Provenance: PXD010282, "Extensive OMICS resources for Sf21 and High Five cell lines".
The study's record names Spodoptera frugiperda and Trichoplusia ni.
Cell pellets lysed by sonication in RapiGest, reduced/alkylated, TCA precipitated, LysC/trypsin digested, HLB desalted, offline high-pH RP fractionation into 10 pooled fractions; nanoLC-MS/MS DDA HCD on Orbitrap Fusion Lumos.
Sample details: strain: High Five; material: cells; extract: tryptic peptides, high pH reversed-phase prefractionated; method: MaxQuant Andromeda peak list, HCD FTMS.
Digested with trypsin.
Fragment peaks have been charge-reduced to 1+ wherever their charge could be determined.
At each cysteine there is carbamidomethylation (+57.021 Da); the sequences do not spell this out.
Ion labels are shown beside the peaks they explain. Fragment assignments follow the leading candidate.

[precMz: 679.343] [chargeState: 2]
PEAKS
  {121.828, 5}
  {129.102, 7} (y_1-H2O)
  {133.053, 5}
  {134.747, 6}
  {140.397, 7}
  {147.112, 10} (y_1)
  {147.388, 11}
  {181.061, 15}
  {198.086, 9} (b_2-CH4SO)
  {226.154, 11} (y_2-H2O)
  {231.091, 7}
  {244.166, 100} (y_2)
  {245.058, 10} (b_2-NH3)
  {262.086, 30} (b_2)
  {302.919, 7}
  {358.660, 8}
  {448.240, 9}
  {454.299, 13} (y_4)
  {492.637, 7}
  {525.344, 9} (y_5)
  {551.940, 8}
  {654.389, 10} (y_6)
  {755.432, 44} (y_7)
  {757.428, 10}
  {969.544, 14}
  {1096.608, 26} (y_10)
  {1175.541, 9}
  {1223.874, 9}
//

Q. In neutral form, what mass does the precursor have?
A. Neutral mass = 2 × (m/z − 1.00728) = 1356.671 Da.

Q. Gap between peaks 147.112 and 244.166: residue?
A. Observed difference: 97.054. Matching residue: proline (P). Residue mass: 97.053.

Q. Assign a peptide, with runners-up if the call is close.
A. NM(+15.99)QNVTEAPIPK
Certainty: 0.99

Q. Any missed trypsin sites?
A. No missed cleavages.